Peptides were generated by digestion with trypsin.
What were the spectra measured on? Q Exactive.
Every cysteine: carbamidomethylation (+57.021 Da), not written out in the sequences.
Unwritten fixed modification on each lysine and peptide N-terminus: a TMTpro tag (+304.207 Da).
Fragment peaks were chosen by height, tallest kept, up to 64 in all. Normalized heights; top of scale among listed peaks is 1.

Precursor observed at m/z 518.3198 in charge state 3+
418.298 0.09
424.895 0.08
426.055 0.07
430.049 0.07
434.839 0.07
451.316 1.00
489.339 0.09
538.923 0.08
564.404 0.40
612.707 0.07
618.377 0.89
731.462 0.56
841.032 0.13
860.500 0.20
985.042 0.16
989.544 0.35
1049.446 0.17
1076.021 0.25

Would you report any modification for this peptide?
No reportable modification.

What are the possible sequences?
LAEIEEIK
Match confidence: very high
Next best: n/a

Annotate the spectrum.
418.30 b1+ | 451.32 y1+ | 489.34 b2+ | 564.40 y2+ | 618.38 b3+ | 731.46 b4+ | 860.50 b5+ | 989.54 b6+

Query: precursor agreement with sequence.
Error in ppm: +0.4 (calculated m/z 518.3196).